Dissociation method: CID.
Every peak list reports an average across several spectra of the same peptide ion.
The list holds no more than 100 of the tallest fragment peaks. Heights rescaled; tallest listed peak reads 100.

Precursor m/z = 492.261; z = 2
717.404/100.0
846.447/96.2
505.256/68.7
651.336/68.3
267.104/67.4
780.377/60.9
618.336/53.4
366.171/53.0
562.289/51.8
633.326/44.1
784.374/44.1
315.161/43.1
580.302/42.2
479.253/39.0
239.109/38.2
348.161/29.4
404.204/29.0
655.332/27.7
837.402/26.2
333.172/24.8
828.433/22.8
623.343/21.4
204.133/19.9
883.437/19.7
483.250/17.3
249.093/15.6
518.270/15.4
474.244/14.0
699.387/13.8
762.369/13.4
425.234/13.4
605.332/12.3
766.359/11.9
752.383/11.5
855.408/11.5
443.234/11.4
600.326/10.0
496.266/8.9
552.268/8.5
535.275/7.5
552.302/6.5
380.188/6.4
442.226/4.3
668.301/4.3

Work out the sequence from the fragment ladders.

Neutral mass 982.507 Da (precursor m/z 492.261, 2+).

Start at 19.018 (water plus a proton) and follow the y series from the C-terminus:
y2 204.133: +185.115 = maybe G + K; order not shown
y3 333.172: +129.039 = E
y4 404.204: +71.032 = A
y5 505.256: +101.052 = T
y6 618.336: +113.080 = L/I
y7 717.404: +99.068 = V
y8 846.447: +129.043 = E
Last y -> MH+ (whole peptide): 137.07 = H

b series, read from the N-terminus, beginning at a proton (1.007):
b2 267.104: +266.097 = maybe E + H; order not shown
b3 366.171: +99.067 = V
b4 479.253: +113.082 = L/I
b5 580.302: +101.049 = T
b6 651.336: +71.034 = A
b7 780.377: +129.041 = E
b8 837.402: +57.025 = G
Remainder from the last b ion to MH+ minus water: 128.10 = K

The matched sequence, HEVLTAEGK, has a theoretical mass of 982.508 Da. The masses do not tell L from I, so that choice is not read from the ladders.

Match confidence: 99%
Assigned peaks:
* 204.133 = y(2)
* 239.109 = a(2)
* 249.093 = b(2)-H2O
* 267.104 = b(2)
* 315.161 = y(3)-H2O
* 333.172 = y(3)
* 348.161 = b(3)-H2O
* 366.171 = b(3)
* 404.204 = y(4)
* 479.253 = b(4)
* 483.250 = p-H2O++
* 505.256 = y(5)
* 552.302 = a(5)
* 562.289 = b(5)-H2O
* 580.302 = b(5)
* 600.326 = y(6)-H2O
* 618.336 = y(6)
* 623.343 = a(6)
* 633.326 = b(6)-H2O
* 651.336 = b(6)
* 699.387 = y(7)-H2O
* 717.404 = y(7)
* 752.383 = a(7)
* 762.369 = b(7)-H2O
* 780.377 = b(7)
* 828.433 = y(8)-H2O
* 837.402 = b(8)
* 846.447 = y(8)